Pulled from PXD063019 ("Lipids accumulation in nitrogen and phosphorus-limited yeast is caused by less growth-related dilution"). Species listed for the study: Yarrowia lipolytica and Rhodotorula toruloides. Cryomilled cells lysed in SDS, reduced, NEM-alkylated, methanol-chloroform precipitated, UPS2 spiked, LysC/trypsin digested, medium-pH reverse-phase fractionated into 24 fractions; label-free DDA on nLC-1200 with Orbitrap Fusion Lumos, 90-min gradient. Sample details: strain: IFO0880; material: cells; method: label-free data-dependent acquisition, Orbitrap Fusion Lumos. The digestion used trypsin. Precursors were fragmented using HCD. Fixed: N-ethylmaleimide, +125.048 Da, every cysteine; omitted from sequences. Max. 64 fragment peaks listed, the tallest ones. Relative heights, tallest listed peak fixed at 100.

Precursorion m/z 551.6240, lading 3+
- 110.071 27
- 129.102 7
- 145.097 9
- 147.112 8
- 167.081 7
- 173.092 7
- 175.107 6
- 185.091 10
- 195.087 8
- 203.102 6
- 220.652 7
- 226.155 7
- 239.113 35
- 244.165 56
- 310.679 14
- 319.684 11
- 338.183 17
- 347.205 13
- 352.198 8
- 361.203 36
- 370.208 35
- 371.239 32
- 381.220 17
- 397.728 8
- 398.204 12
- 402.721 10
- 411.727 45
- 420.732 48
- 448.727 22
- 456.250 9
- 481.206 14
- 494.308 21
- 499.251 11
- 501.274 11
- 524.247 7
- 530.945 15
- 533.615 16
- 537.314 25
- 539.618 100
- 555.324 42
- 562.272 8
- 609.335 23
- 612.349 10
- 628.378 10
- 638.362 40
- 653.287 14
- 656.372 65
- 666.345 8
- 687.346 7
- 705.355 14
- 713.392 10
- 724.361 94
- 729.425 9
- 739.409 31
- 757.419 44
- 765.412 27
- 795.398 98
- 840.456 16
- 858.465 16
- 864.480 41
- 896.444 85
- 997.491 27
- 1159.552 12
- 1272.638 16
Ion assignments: {"147.112": "y1", "244.165": "y2", "381.220": "y3", "494.308": "y4", "609.335": "y5", "724.361": "y6", "795.398": "y7", "398.204": "y7++", "896.444": "y8", "448.727": "y8++", "997.491": "y9", "499.251": "y9++", "371.239": "b3", "555.324": "b5", "656.372": "b6", "757.419": "b7", "858.465": "b8", "1159.552": "b11", "1272.638": "b12", "705.355": "b13++", "129.102": "y1-H2O", "226.155": "y2-H2O", "537.314": "b5-H2O", "638.362": "b6-H2O", "319.684": "b6-H2O++", "739.409": "b7-H2O", "370.208": "b7-H2O++", "840.456": "b8-H2O", "420.732": "b8-H2O++", "456.250": "b9-H2O++", "628.378": "a6", "729.425": "a7", "145.097": "int TA-CO", "167.081": "int PS-H2O", "173.092": "int TA", "175.107": "int TT-CO", "185.091": "int PS", "203.102": "int TT", "481.206": "int DDLH", "110.071": "immonium H"}
Peptide: RITPSTTTADDLHPK
Conf.: secure, 99%
PTMs: none
Formula: C70H117N21O25
Theoretical neutral mass: 1651.8529 Da
Error: -1.7 ppm
Explained intensity: 69%
Cleavages seen: 11 of 14
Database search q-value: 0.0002
Peptide ends: one end was not made by the enzyme
Stretches of unproven order: R1-T3, P4-S5